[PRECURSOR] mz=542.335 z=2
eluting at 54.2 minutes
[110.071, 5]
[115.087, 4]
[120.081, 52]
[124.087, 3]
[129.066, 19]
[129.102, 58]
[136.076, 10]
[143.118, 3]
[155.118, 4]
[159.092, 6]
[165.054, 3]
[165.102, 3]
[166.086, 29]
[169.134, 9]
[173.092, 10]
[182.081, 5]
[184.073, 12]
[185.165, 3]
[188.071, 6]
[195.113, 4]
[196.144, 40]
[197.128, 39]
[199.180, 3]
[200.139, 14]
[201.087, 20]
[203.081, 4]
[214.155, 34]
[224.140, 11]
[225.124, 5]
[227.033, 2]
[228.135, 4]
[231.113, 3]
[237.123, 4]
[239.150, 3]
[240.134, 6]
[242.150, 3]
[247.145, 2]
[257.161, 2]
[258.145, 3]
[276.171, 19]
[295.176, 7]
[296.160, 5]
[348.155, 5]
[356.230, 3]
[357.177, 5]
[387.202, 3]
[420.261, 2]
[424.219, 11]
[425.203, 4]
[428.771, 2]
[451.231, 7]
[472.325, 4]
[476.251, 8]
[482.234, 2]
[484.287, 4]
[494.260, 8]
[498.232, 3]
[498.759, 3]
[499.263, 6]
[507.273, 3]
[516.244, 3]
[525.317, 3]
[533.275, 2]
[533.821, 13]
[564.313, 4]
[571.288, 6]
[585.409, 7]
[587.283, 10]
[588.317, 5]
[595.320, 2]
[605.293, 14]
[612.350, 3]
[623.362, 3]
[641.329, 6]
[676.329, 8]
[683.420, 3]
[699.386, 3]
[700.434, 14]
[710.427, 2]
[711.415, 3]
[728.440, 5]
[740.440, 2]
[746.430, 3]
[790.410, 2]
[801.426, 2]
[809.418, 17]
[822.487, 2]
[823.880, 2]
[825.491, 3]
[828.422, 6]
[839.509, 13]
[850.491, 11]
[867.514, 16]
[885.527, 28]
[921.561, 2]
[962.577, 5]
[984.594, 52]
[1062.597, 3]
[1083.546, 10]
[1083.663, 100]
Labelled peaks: a2 = 200.14, b2 = 228.14, y3-NH3 = 356.23, y7-NH3++ = 420.26, y7++ = 428.77, y4 = 472.33, b4-NH3 = 482.23, b4 = 499.26, precursor-NH3++ = 533.82, y5 = 585.41, b5-NH3 = 595.32, b5 = 612.35, a6 = 683.42, y6 = 700.43, b6 = 711.42, y7-NH3 = 839.51, b7-NH3 = 850.49, b7 = 867.51, precursor = 1083.66
Proposed sequence: NLRDIVRVV, probability 90%
Chemical formula: C47H86N16O13
Matched intensity: 23%
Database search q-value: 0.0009
Taxon: Homo sapiens
Observed mass: 1082.655 Da

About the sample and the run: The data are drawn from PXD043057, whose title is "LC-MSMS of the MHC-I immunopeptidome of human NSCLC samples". The sample originates from Homo sapiens. Sample conditions: material: lung tumor tissue; clinical group: non-small cell lung carcinoma; extract: MHC class I immunoprecipitation (W6/32), eluted peptides. Digestion protocol: none (no protease). Note that the instrument was orbitrap.